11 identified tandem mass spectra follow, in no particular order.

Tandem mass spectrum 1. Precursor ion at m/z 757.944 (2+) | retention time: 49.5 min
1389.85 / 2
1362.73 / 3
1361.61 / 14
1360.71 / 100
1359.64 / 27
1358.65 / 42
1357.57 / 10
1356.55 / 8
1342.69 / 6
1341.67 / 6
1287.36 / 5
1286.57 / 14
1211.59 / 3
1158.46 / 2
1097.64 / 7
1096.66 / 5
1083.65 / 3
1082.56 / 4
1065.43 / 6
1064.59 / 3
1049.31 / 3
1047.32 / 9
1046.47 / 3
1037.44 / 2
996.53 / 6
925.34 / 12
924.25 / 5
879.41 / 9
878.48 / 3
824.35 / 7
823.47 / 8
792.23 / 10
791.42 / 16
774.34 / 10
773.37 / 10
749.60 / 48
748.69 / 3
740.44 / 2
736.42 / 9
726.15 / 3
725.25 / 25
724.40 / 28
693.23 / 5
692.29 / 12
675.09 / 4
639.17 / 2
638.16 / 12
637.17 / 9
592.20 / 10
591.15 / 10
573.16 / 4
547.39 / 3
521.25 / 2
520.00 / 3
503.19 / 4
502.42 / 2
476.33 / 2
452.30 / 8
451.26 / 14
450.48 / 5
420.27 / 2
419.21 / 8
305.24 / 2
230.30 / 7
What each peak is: 419.21 [b1]; 420.27 [b1 13C]; 451.26 [y1]; 503.19 [b2-NH3]; 591.15 [b3]; 637.17 [y2]; 692.29 [b4]; 693.23 [b4 13C]; 724.40 [y3]; 773.37 [b5-H2O]; 774.34 [b5-NH3]; 791.42 [b5]; 792.23 [b5 13C]; 823.47 [y4]; 878.48 [b6]; 1046.47 [b7-H2O]; 1064.59 [b7]; 1096.66 [y7]
Top hit: (+304.21)-NTATVSWK(+304.21), probability 99%
Chemical formula: C56[13C]14H113N13[15N]4O19
Calculated monoisotopic mass: 1513.8750 Da
Share of listed intensity explained: 25%
Organism: Homo sapiens

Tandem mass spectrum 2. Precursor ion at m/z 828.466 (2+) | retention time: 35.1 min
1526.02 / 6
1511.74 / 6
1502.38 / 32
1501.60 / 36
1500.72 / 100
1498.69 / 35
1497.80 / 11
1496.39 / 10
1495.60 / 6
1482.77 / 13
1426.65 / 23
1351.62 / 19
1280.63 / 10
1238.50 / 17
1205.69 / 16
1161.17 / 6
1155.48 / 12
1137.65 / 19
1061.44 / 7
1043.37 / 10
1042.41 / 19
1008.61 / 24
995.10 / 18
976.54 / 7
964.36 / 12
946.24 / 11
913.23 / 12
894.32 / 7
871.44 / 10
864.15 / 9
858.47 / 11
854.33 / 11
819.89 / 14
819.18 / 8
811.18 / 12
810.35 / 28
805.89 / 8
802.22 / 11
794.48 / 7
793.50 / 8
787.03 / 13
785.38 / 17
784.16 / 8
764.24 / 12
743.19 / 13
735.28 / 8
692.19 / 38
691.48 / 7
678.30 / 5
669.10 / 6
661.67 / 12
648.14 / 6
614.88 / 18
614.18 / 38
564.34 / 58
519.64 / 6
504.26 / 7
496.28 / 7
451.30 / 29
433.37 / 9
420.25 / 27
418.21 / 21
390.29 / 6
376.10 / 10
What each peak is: 390.29 [a1]; 418.21 [b1]; 433.37 [y1-H2O]; 451.30 [y1]; 614.18 [y2]; 648.14 [b3]; 743.19 [y3]; 785.38 [b4]; 854.33 [y4-NH3]; 871.44 [y4]; 913.23 [b5]; 1008.61 [y5]; 1042.41 [b6]; 1043.37 [b6 13C]; 1137.65 [y6]; 1205.69 [b7]; 1238.50 [y7]
Top hit: (+304.21)-LTEHQEYK(+304.21), probability 99%
Chemical formula: C62[13C]14H120N14[15N]4O22
Calculated monoisotopic mass: 1654.9176 Da
Share of listed intensity explained: 27%
Organism: Homo sapiens

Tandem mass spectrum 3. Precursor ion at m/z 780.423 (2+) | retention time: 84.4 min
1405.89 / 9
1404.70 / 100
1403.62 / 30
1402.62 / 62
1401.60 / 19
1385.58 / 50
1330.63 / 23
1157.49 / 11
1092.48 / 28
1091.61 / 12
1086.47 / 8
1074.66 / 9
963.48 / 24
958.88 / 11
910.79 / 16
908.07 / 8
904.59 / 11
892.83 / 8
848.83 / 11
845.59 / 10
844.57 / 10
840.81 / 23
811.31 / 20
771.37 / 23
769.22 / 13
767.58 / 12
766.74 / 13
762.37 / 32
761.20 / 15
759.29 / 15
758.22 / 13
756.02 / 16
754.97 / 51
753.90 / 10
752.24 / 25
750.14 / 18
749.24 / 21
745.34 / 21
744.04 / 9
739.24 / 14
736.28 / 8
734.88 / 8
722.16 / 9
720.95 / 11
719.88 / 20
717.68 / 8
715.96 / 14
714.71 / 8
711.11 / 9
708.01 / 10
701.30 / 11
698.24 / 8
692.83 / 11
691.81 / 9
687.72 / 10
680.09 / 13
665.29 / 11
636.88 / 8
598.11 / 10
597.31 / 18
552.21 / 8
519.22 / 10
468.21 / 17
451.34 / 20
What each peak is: 468.21 [b1]; 597.31 [b2]; 698.24 [b3]; 749.24 [y6]; 771.37 [parent-H2O(2+)]; 811.31 [b4]; 963.48 [y8]; 1086.47 [b6]; 1092.48 [y9]; 1157.49 [b7]; 1385.58 [b9]
Top hit: (+304.21)-YETLFQALDR, probability 99%
Chemical formula: C65[13C]7H111N15[15N]2O21
Calculated monoisotopic mass: 1558.8316 Da
Share of listed intensity explained: 21%
Organism: Homo sapiens

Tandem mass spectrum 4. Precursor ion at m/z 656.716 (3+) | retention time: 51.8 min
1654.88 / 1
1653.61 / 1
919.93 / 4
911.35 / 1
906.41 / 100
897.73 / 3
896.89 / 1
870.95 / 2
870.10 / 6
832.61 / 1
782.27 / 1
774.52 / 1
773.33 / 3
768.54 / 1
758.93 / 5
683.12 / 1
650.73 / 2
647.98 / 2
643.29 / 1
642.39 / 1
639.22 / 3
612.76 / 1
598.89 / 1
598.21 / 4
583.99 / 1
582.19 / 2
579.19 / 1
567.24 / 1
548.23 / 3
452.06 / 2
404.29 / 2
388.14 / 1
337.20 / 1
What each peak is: 452.06 [b1]; 548.23 [y2]; 598.21 [b8(2+)]; 758.93 [y11(2+)]; 773.33 [y4]; 774.52 [y4 13C]; 782.27 [b4]
Top hit: (+304.21)-FC(+57.02)AVISGRPQPK(+304.21), probability 90%
Chemical formula: C76[13C]14H148N20[15N]4O22S
Calculated monoisotopic mass: 1967.1272 Da
Share of listed intensity explained: 12%
Organism: Homo sapiens

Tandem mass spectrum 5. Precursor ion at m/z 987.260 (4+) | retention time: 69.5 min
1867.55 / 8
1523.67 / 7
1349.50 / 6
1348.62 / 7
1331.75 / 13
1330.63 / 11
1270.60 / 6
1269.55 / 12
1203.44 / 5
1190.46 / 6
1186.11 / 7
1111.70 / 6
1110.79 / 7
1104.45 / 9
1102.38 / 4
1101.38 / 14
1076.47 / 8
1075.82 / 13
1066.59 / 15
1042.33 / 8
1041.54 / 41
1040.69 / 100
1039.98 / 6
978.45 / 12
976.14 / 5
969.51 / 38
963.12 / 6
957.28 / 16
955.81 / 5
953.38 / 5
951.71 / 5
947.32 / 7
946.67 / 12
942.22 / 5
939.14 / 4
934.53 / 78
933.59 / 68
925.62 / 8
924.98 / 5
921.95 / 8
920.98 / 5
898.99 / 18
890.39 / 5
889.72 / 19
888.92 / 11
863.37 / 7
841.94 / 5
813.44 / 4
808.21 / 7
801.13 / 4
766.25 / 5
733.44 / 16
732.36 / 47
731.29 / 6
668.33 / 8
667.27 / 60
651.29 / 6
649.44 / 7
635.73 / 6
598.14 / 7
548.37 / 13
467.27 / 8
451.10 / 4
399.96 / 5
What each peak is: 451.10 [y1]; 548.37 [y2]; 732.36 [y4]; 733.44 [y4 13C]; 863.37 [y15(2+)]; 890.39 [y6]; 898.99 [y16(2+)]; 933.59 [b6]; 1040.69 [y19(2+)]; 1066.59 [b20-H2O(2+)]; 1075.82 [b20(2+) or y20(2+)]; 1076.47 [y8]; 1101.38 [b8]; 1102.38 [b8 13C]; 1104.45 [y21(2+)]; 1186.11 [b23-H2O(2+)]; 1190.46 [y23(2+)]; 1269.55 [b10]; 1270.60 [b10 13C]; 1330.63 [y26-NH3(2+) or y26-H2O(2+)]; 1348.62 [b11-H2O]; 1349.50 [b11-H2O 13C]
Top hit: (+304.21)-AEPM(+15.99)LAPAPAPAEATGAPGEAPAPAAELGESAPSPK(+304.21), probability 90%
Chemical formula: C161[13C]14H279N39[15N]4O57S
Calculated monoisotopic mass: 3945.0327 Da
Share of listed intensity explained: 44%
Organism: Homo sapiens

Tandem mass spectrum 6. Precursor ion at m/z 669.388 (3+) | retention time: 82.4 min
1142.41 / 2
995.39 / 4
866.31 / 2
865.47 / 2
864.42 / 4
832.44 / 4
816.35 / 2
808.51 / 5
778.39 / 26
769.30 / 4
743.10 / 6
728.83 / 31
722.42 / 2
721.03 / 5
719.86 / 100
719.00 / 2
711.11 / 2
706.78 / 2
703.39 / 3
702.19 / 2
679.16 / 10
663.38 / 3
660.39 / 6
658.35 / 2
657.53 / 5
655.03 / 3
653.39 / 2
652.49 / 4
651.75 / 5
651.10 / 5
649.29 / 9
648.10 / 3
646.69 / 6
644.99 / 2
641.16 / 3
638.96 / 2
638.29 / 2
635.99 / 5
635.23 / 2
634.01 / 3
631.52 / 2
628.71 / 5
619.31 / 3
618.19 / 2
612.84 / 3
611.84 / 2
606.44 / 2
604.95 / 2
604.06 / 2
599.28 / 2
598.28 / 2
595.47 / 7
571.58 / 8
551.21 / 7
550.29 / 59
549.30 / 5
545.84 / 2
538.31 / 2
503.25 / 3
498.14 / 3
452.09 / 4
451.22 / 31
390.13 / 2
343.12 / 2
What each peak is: 451.22 [y1]; 550.29 [y2]; 551.21 [y2 13C]; 571.58 [b7(2+)]; 628.71 [b8(2+)]; 649.29 [y3]; 679.16 [b9(2+)]; 719.86 [b10-H2O(2+)]; 728.83 [b10(2+)]; 778.39 [b11(2+) or y11(2+)]; 864.42 [y5]; 865.47 [y5 13C]; 866.31 [b5]; 995.39 [b6]; 1142.41 [b7]
Top hit: (+304.21)-FTEALEFNTVVK(+304.21), probability 99%
Chemical formula: C81[13C]14H150N16[15N]4O26
Calculated monoisotopic mass: 2005.1381 Da
Share of listed intensity explained: 66%
Organism: Homo sapiens

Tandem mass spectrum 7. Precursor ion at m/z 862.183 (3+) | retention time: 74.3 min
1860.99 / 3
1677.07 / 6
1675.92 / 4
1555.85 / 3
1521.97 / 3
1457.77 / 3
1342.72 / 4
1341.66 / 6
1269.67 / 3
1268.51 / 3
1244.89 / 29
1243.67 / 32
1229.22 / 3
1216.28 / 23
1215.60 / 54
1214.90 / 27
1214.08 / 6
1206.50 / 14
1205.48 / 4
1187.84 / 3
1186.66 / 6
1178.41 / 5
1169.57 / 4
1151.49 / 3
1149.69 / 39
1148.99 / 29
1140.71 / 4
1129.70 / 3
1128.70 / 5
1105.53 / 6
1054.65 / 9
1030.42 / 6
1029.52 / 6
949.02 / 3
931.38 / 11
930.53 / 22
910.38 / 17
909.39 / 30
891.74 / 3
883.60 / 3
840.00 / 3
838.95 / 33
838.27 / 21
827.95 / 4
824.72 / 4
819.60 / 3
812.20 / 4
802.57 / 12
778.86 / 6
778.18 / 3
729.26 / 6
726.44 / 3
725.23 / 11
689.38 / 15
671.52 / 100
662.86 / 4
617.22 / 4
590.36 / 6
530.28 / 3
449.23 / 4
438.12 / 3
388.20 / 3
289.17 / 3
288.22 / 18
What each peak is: 288.22 [y2]; 449.23 [a2]; 590.36 [b3]; 671.52 [y9(2+)]; 689.38 [b4]; 725.23 [y6]; 778.86 [y11(2+)]; 802.57 [b5]; 812.20 [y7]; 827.95 [y12(2+)]; 838.95 [b10(2+)]; 909.39 [y8]; 910.38 [y8 13C]; 930.53 [b6 or b12(2+)]; 1029.52 [b7]; 1054.65 [y16(2+)]; 1105.53 [y17(2+)]; 1128.70 [b8]; 1129.70 [b8 13C]; 1148.99 [b16(2+)]; 1243.67 [b9]; 1341.66 [y9]; 1342.72 [y9 13C]; 1555.85 [y11]; 1675.92 [b10]
Top hit: (+304.21)-ATLVLQVVDK(+304.21)PSPPQDLR, probability 99%
Chemical formula: C104[13C]14H200N26[15N]4O33
Calculated monoisotopic mass: 2583.5245 Da
Share of listed intensity explained: 54%
Organism: Homo sapiens

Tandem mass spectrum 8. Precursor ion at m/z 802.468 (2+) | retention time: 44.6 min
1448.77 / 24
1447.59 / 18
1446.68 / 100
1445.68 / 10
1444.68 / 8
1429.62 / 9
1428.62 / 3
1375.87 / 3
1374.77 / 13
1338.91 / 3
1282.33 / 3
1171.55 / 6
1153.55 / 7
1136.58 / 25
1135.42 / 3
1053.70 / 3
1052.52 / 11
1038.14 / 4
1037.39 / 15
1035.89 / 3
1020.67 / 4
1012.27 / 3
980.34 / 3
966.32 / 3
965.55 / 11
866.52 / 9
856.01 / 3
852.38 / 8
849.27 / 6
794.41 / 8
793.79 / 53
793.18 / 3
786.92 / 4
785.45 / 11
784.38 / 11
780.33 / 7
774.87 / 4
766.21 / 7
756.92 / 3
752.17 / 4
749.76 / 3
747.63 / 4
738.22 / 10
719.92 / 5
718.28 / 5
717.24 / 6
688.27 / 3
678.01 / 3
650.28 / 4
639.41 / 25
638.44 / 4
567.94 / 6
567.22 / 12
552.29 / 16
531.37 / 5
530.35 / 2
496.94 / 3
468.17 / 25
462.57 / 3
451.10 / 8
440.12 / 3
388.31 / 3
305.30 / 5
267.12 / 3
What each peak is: 440.12 [a1]; 451.10 [y1]; 468.17 [b1]; 552.29 [y2]; 567.22 [b2]; 639.41 [y3]; 738.22 [b4]; 793.79 [parent-H2O(2+)]; 852.38 [b5]; 866.52 [y5]; 965.55 [b6]; 1037.39 [y7]; 1052.52 [b7]; 1053.70 [b7 13C]; 1135.42 [b8-H2O]; 1136.58 [y8]; 1153.55 [b8]
Top hit: (+304.21)-YVGNNISTK(+304.21), probability 99%
Chemical formula: C59[13C]14H120N14[15N]4O21
Calculated monoisotopic mass: 1602.9227 Da
Share of listed intensity explained: 41%
Organism: Homo sapiens

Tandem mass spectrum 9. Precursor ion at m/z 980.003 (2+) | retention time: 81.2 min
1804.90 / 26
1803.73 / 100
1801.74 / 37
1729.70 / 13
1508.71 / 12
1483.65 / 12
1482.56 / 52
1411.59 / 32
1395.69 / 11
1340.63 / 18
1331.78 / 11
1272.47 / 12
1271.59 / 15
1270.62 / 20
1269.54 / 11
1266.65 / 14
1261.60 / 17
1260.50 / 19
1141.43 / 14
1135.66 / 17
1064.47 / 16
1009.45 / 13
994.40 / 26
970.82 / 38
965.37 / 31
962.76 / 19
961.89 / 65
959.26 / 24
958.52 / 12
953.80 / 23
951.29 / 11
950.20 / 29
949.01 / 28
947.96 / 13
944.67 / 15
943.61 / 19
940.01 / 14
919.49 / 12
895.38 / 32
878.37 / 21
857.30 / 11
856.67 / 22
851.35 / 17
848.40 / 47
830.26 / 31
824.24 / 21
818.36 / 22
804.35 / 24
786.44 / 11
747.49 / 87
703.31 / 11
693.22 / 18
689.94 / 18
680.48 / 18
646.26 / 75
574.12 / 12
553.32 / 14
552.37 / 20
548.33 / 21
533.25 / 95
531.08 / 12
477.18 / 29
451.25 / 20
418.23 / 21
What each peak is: 451.25 [y3]; 477.18 [b2]; 533.25 [y10(2+)]; 548.33 [y4]; 693.22 [b4]; 818.36 [y8]; 824.24 [b5]; 895.38 [b6]; 965.37 [y9]; 970.82 [parent-H2O(2+)]; 994.40 [b7]; 1064.47 [y10]; 1135.66 [y11]; 1141.43 [b8]; 1266.65 [y12]; 1269.54 [b10]; 1340.63 [b11]; 1395.69 [y13]; 1411.59 [b12]; 1482.56 [y14]; 1483.65 [y14 13C]; 1508.71 [b13]
Top hit: (+304.21)-GDSEMAVFGAAAPYLR, probability 99%
Chemical formula: C81[13C]7H136N20[15N]2O26S
Calculated monoisotopic mass: 1957.9892 Da
Share of listed intensity explained: 35%
Organism: Homo sapiens

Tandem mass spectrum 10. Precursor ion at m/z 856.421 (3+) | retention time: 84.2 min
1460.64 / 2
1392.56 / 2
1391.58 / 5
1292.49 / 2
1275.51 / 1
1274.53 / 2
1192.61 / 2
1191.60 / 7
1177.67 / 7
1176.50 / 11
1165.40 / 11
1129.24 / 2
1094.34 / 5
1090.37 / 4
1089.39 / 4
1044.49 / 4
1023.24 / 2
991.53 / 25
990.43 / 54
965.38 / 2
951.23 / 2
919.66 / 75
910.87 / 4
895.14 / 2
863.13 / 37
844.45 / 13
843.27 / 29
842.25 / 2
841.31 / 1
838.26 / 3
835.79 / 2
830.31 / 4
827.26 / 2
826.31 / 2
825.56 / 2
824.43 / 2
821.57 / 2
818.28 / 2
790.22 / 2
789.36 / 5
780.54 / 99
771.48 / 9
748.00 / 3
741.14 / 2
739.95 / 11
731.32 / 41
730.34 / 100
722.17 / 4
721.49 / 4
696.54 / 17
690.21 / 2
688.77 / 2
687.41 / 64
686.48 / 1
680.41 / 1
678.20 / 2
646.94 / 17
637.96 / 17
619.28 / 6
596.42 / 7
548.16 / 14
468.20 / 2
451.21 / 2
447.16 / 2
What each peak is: 468.20 [b1]; 637.96 [y11(2+) or b9-H2O(2+)]; 646.94 [b9(2+)]; 687.41 [b10-H2O(2+)]; 696.54 [b10(2+)]; 730.34 [y6]; 731.32 [y6 13C]; 739.95 [b11(2+)]; 780.54 [b12-H2O(2+)]; 789.36 [b12(2+)]; 826.31 [y7-NH3]; 842.25 [b5]; 843.27 [y7]; 844.45 [y7 13C]; 863.13 [b13(2+) or y15(2+)]; 919.66 [b14(2+)]; 990.43 [y8]; 991.53 [y8 13C]; 1044.49 [b7]; 1089.39 [y9]; 1090.37 [y9 13C]; 1176.50 [y10]; 1177.67 [y10 13C]; 1191.60 [b8]; 1192.61 [b8 13C]; 1292.49 [b9]; 1391.58 [b10]; 1392.56 [b10 13C]; 1460.64 [b11-H2O]
Top hit: (+304.21)-YGSETSDFTVSVFIPEEEAR, probability 99%
Chemical formula: C108[13C]7H172N24[15N]2O40
Calculated monoisotopic mass: 2566.2400 Da
Share of listed intensity explained: 86%
Organism: Homo sapiens

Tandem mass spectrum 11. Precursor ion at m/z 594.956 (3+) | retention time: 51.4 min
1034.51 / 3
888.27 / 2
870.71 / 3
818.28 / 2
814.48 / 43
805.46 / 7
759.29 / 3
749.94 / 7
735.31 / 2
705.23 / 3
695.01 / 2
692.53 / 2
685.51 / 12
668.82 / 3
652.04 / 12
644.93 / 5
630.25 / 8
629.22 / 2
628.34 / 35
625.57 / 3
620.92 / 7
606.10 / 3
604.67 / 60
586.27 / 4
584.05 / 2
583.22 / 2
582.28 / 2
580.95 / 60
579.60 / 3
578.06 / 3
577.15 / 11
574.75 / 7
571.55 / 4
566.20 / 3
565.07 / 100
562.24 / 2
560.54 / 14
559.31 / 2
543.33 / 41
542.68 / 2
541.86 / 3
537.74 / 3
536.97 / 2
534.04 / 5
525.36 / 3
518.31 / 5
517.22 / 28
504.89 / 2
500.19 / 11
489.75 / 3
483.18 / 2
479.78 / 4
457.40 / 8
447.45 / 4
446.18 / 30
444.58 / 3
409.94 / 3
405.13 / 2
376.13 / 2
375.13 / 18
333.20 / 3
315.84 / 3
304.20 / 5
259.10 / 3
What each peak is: 489.75 [b6(2+)]; 517.22 [y4-NH3]; 518.31 [y4-NH3 13C]; 525.36 [b7(2+)]; 580.95 [b8-H2O(2+)]; 604.67 [y10(2+)]; 705.23 [b4]; 805.46 [y7]
Top hit: (+304.21)-AEAELC(+57.02)AEAEETR, probability 90%
Chemical formula: C66[13C]7H120N18[15N]2O29S
Calculated monoisotopic mass: 1781.8426 Da
Share of listed intensity explained: 26%
Organism: Homo sapiens

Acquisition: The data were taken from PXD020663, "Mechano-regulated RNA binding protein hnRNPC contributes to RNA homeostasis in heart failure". The analysed material came from Homo sapiens. The study asks how extracellular matrix remodelling in heart failure changes the RNA-binding protein hnRNPC, its localisation to the sarcomeric Z-disk, and alternative splicing. The proteomics part uses hnRNPC immunoprecipitation and TMT-labelled quantitative proteomics. Proteolytic enzyme: trypsin. The instrument was Orbitrap Fusion Lumos, and the fragmentation method was CID. Low-resolution MS/MS; allow 0.5 m/z on fragment masses.